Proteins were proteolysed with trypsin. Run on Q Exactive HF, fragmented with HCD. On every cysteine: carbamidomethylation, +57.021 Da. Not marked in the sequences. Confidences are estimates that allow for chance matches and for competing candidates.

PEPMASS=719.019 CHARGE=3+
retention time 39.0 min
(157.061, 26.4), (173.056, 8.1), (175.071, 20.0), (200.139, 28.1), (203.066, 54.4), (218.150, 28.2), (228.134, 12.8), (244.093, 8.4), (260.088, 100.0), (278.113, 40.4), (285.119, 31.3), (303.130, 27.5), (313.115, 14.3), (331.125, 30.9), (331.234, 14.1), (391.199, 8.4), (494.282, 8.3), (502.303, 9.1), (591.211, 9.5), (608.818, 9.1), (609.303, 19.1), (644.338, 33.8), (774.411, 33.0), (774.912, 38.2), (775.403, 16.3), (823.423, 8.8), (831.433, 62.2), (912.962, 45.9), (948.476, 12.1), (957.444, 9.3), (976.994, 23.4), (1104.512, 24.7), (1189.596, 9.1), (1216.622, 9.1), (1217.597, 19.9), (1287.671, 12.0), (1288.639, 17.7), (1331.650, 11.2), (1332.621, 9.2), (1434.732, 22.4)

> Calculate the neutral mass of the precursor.
2154.035 Da, from (m/z − 1.00728) × 3.

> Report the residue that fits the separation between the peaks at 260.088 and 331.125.
The peaks are 71.037 apart, matching alanine (A) with residue mass 71.037.

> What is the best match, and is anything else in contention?
SDGAYNIFANDRESLGNLAK (99%)

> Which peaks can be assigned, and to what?
260.09 (b3); 831.43 (y15²⁺); 203.07 (b2); 912.96 (y16²⁺); 278.11 (YN internal); 774.91 (y14²⁺+i); 644.34 (y12²⁺); 774.41 (y14²⁺); 331.13 (b4); 218.15 (y2); 200.14 (y2-H2O); 303.13 (a4); 976.99 (y18²⁺); 1434.73 (y13); 175.07 (a2); 313.12 (b4-H2O); 331.23 (y3); 228.13 (NI internal); 948.48 (y17²⁺); 1287.67 (y12); 591.21 (b6-NH3); 608.82 (y11²⁺); 1216.62 (y11); 502.30 (y5); 244.09 (DGA internal); 391.20 (YNI internal); 494.28 (y9²⁺); 173.06 (DG internal)

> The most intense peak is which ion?
The signal at m/z 260.088 corresponds to b3, namely the first 3 residues (SDG), charge 1+.